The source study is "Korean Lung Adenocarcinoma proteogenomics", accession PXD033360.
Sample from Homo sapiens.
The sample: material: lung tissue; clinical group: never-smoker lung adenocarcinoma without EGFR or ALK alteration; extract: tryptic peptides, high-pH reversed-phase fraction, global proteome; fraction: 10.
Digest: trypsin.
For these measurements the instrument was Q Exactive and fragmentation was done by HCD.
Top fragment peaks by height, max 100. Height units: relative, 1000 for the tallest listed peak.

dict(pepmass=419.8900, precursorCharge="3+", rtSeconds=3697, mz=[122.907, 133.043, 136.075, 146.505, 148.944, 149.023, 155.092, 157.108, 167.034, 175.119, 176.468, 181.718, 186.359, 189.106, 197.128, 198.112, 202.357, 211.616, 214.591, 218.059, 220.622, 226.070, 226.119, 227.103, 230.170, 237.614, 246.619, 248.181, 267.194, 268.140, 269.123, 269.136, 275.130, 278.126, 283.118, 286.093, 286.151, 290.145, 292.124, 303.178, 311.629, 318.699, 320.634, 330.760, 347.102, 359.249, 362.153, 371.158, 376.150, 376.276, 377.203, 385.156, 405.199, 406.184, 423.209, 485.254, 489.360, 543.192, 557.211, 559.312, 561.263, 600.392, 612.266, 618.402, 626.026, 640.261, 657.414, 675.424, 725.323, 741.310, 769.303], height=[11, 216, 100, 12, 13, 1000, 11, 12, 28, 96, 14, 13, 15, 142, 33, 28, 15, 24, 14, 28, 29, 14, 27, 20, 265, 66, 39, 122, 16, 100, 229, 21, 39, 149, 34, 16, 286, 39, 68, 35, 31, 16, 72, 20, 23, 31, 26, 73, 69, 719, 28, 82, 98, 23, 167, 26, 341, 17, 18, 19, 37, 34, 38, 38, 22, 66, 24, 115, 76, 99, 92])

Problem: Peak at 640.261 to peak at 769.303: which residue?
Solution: Gap of 129.042 observed, consistent with residue mass 129.043 for glutamate (E).

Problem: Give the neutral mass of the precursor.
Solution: 1256.648 Da, which is the difference m/z − 1.00728 multiplied by 3.

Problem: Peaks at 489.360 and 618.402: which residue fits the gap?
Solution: Observed difference: 129.042. Matching residue: glutamate (E). Residue mass: 129.043.

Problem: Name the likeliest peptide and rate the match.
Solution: ERHC(+57.02)GELK(+229.16) 99%

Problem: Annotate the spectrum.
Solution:
- y1, 376.276
- y2, 489.360
- b2, 286.151
- whole tag, 230.170
- b2-17, 269.123
- imm(C(cam)), 133.043
- b3, 423.209
- y4, 675.424
- b2-18, 268.140
- a6, 741.310
- b3-18, 405.199
- b6, 769.303
- b6^2, 385.156
- b5^2, 320.634
- b6-18^2, 376.150
- b4^2, 292.124
- b5, 640.261
- a5, 612.266
- y3, 618.402
- b4-18^2, 283.118
- y3-18, 600.392
- y1-17, 359.249
- b5-18^2, 311.629
- int. C(+57.02)G, 218.059
- y4-18, 657.414
- int. C(+57.02)GE, 347.102
- b3-17, 406.184

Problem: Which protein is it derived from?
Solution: Tumor protein D54 (TPD52L2, O43399), residues 71 to 78.

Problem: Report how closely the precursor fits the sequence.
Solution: Taking 419.8906 as the calculated m/z, the error equals -1.3 ppm.

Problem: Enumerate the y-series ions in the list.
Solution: y1, y2, y3 and y4.

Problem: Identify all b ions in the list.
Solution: b2, b3, b4, b5 and b6.